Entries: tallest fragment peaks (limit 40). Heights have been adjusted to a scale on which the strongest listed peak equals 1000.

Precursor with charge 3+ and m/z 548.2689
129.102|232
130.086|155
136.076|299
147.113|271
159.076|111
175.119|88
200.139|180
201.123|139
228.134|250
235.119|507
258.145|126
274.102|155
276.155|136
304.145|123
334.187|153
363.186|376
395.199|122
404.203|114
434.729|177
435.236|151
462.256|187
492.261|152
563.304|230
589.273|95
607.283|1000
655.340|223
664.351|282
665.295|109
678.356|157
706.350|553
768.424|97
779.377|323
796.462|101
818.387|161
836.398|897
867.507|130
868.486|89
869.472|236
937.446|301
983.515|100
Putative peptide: PHVTGDVTGDTTVSEK (confidence 99%)
Formula: C68H111N19O28 | Bond coverage: 13 of 15 | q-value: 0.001 | Order not shown by the fragments: P1-H2, G5-D6
Peaks accounted for:
m/z 129.102: y1-H2O
m/z 130.086: y1-NH3
m/z 147.113: y1
m/z 159.076: int(TG)
m/z 201.123: int(VT)
m/z 235.119: b2
m/z 258.145: y2-H2O
m/z 274.102: int(TGD)
m/z 276.155: y2
m/z 304.145: b6 2+
m/z 334.187: b3
m/z 363.186: y3
m/z 395.199: b8-H2O 2+
m/z 404.203: b8 2+
m/z 435.236: b4
m/z 462.256: y4
m/z 563.304: y5
m/z 589.273: b6-H2O
m/z 607.283: b6
m/z 664.351: y6
m/z 678.356: a7
m/z 706.350: b7
m/z 779.377: y7
m/z 818.387: y8-H2O
m/z 836.398: y8
m/z 937.446: y9

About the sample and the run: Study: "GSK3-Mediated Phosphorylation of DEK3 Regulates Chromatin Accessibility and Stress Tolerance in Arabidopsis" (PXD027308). Biological source: Arabidopsis thaliana. Conditions of this sample: material: seedling nuclei; time: 10 days old; genotype: DEK3 T313D-GFP (phospho-mimic); treatment: GFP immunoprecipitation; extract: anti-GFP pull-down of cross-linked nuclear extract. Enzymatic digestion was performed using trypsin. Fragment spectra were generated by HCD and measured on Q Exactive.